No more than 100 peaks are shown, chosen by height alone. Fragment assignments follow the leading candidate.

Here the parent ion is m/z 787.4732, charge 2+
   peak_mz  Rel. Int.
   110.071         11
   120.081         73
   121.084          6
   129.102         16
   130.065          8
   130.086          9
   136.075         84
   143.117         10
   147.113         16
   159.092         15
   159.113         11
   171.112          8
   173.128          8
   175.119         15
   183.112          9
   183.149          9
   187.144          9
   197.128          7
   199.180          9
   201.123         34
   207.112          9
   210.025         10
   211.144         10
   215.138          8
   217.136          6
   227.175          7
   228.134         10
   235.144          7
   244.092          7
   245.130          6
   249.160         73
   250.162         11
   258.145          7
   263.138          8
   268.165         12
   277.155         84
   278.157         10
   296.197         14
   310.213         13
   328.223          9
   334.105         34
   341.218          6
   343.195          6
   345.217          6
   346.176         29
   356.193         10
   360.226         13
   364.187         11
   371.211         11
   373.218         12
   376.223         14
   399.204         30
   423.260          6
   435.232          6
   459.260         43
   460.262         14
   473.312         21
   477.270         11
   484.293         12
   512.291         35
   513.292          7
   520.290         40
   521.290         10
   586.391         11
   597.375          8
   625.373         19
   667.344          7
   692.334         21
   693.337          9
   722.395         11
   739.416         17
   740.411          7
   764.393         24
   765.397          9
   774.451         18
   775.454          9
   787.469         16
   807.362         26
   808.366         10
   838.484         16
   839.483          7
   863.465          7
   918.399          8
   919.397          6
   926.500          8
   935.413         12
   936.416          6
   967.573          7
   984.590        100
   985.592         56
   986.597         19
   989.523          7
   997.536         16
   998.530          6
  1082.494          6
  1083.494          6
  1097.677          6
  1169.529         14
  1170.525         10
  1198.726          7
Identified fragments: 129.10 is y1-H2O, 130.09 is y1-NH3, 136.08 is Y immonium, 147.11 is y1, 249.16 is a2, 250.16 is a2 iso1, 268.17 is internal PLG, 277.16 is b2, 278.16 is b2 iso1, 341.22 is internal ILN, 343.20 is y3-NH3, 346.18 is internal YVT-H2O, 360.23 is y3, 364.19 is internal YVT, 376.22 is b3, 399.20 is internal PLGM, 459.26 is b4-H2O, 460.26 is b4-H2O iso1, 473.31 is y4, 477.27 is b4, 484.29 is y9-NH3^2+, 512.29 is internal PLGMI, 513.29 is internal PLGMI iso1, 586.39 is y5, 625.37 is internal PLGMIL, 774.45 is y7, 775.45 is y7 iso1, 787.47 is precursor^2+, 967.57 is y9-NH3, 984.59 is y9, 985.59 is y9 iso1, 986.60 is y9 iso2, 1097.68 is y10, 1198.73 is y11
Likeliest peptide: LYVTIPLGMILNVK
Reliability: near certain
Competing matches: n/a
Chemical formula: C75H128N16O18S
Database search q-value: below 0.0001
Neutral mass: 1572.932 Da
Order taken from the database: L1-Y2, P6-L7, G8-M9, N12-V13

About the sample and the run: Sample: Ovis aries. Recorded for this sample: strain: hair sheep. Cleaved with trypsin. Recorded on Q Exactive Plus.